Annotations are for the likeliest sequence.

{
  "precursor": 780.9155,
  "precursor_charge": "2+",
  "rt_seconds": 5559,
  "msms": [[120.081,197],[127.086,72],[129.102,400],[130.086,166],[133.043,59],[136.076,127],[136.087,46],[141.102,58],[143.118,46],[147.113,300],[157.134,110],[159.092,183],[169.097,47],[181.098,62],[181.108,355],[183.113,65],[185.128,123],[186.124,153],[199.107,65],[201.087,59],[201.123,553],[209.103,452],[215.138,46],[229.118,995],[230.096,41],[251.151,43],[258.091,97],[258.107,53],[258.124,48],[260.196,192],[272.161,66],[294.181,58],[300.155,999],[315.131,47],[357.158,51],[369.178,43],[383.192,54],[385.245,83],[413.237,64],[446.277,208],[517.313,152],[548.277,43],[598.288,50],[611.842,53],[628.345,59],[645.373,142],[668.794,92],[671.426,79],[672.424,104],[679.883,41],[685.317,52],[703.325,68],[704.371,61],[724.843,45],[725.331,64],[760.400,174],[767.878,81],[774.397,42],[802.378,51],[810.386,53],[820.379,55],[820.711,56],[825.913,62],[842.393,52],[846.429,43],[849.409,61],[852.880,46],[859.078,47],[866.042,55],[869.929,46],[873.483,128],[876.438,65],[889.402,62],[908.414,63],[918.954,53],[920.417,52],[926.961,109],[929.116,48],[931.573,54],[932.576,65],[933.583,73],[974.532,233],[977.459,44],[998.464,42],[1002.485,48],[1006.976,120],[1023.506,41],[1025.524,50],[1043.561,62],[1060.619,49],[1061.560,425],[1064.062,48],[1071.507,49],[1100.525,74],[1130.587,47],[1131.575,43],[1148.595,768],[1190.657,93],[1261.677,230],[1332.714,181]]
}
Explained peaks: 147.113: y(1), 260.196: y(2), 446.277: y(3), 517.313: y(4), 645.373: y(5), 760.400: y(6), 873.483: y(7), 974.532: y(8), 1061.560: y(9), 1148.595: y(10), 1261.677: y(11), 1332.714: y(12), 229.118: b(2), 300.155: b(3), 413.237: b(4), 129.102: y(1)-18, 130.086: y(1)-17, 628.345: y(5)-17, 1043.561: y(9)-18, 1130.587: y(10)-18, 1131.575: y(10)-17, 201.123: a(2), 272.161: a(3), 385.245: a(4), 157.134: int. AL-28, 185.128: int. AL, 201.087: int. EA, 215.138: int. TL, 258.124: int. AW, 315.131: int. DQA, 159.092: imm. W
Proposed peptides:
- VEALSSTLDQAWLK 99%
Modified residues: none; Share of listed intensity explained: 59%; Backbone bonds with an ion: 12 of 13; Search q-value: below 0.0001; Protein: Spectrin beta chain, non-erythrocytic 1 isoform X1 (LOC113507246, A0A7E5WZP3); Taxon: Trichoplusia ni; Neutral mass: 1559.816 Da

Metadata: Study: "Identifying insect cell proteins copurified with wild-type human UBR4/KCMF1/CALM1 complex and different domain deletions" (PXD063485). The sample derives from Trichoplusia ni. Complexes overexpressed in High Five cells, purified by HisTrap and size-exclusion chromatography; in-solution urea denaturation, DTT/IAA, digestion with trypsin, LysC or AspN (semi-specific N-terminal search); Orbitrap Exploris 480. Sample conditions: strain: High Five cells; material: purified recombinant human UBR4/KCMF1/CALM1 complex with copurified insect proteins; extract: HisTrap affinity and size-exclusion purification. Enzyme: trypsin. Fragment spectra were generated by HCD and measured on Orbitrap Exploris 480.